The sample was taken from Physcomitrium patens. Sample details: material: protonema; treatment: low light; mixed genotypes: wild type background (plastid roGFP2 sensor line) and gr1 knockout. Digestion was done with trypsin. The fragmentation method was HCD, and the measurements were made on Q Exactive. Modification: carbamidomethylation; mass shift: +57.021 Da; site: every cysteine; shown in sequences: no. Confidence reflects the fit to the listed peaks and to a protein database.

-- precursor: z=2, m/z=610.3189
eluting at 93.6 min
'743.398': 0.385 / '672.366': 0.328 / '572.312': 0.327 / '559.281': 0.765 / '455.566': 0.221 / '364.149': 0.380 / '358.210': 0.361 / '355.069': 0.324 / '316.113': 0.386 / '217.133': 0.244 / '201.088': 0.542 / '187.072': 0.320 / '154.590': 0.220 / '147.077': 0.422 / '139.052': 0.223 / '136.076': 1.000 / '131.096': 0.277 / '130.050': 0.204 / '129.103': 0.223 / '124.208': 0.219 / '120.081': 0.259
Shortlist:
1. AEYLAIGGSPNK (0.99)
Chemical formula: C54H86N14O18
Theoretical neutral mass: 1218.6245 Da
Intensity explained: 52%
Bonds covered: 6 of 11
Species: Physcomitrium patens
Neutral mass: 1218.623 Da
Peak identities:
m/z 129.10: y1-H2O
m/z 136.08: immonium Y
m/z 201.09: b2
m/z 358.21: y3
m/z 364.15: b3
m/z 559.28: y6
m/z 672.37: y7
m/z 743.40: y8